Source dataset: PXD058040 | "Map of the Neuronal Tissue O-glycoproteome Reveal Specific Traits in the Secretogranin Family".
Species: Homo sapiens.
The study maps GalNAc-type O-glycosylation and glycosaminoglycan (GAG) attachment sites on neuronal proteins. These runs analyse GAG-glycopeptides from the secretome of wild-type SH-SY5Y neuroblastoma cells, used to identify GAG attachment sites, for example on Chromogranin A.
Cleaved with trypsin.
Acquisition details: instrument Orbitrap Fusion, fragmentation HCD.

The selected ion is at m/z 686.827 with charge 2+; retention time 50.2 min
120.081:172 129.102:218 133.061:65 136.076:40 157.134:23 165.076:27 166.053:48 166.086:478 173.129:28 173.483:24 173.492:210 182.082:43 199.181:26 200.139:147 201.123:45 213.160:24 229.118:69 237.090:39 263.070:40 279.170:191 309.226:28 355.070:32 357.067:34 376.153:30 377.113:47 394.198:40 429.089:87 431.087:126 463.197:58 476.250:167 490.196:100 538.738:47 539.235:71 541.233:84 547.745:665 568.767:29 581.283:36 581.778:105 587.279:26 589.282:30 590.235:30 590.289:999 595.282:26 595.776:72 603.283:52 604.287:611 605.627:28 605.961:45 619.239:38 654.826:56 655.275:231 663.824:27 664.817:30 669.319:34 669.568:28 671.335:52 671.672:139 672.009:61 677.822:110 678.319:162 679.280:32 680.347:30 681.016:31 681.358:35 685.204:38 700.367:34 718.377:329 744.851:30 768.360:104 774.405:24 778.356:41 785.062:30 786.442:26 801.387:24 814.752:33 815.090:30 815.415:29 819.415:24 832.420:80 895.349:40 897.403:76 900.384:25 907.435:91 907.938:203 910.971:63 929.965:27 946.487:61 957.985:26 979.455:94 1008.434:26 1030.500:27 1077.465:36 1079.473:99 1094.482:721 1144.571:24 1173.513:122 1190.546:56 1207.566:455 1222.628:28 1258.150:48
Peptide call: AKFEELNM[Oxidation]DLF (99%)
Mods: oxidation on M8
Chemical formula: C62H93N13O20S
Calculated monoisotopic mass: 1371.6381 Da
Share of listed intensity explained: 58%
Backbone bonds with an ion: 8 of 10
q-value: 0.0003
From protein: Endoplasmic reticulum chaperone BiP (HSPA5, P11021)
Species: Homo sapiens
Marked peaks: 120.081 immonium F, 166.086 y1, 200.139 b2, 201.123 DL-CO internal, 229.118 DL internal, 263.070 M[Oxidation]D internal, 279.170 y2, 376.153 M[Oxidation]DL internal, 377.113 NM[Oxidation]D internal, 394.198 y3, 476.250 b4, 490.196 LNM[Oxidation]D internal, 538.738 b9-H2O(2+), 539.235 b9-NH3(2+), 541.233 y4, 547.745 b9(2+), 587.279 b5-H2O, 595.282 b10-H2O(2+), 595.776 b10-NH3(2+), 604.287 b10(2+), 654.826 prec-CH4SO(2+), 655.275 y5, 677.822 prec-H2O(2+), 678.319 prec-NH3(2+), 700.367 b6-H2O, 718.377 b6, 768.360 y6, 832.420 b7, 897.403 y7, 979.455 b8, 1008.434 y8-H2O, 1077.465 b9-NH3, 1094.482 b9, 1173.513 y9, 1190.546 b10-NH3, 1207.566 b10